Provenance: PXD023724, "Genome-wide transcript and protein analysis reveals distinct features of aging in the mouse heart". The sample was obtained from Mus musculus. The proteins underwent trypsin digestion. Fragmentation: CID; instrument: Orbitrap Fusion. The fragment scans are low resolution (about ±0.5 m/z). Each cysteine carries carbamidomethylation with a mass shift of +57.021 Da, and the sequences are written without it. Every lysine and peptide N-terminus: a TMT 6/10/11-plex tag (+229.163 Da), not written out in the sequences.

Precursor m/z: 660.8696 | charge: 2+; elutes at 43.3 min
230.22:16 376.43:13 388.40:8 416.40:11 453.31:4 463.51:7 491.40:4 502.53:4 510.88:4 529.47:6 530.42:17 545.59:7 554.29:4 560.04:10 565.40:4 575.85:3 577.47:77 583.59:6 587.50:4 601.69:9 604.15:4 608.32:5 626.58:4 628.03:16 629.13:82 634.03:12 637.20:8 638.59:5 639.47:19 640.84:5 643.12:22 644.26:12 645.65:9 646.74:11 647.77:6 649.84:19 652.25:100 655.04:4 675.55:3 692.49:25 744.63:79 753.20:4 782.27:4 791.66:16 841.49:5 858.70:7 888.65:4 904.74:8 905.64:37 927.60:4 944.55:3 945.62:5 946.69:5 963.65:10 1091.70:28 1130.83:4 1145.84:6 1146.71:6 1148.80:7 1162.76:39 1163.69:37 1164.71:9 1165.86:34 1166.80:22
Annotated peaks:
- y1 +K, 376.43
- y2 +S, 463.51
- y3 +N, 577.47
- y4 +D, 692.49
- y5 +V, 791.66
- y6 +N, 905.64
- b1 +W, 416.40
- b2 +N, 530.42
- b4 +VD, 744.63
- b5 +N, 858.70
- b6 +S, 945.62
- y4-NH3, 675.55
- y6-NH3, 888.65
- b5-NH3, 841.49
- b6-H2O, 927.60
- a1, 388.40
- a2, 502.53
- parent-H2O^2, 652.25
Top candidate: WNVDNSK (firm)
Modifications: only the fixed ones | Theoretical neutral mass: 1319.7239 Da | Error: +0.5 ppm | Protein: Golgin subfamily A member 5 (Golga5, Q9QYE6) | Residues whose order the peaks leave open: none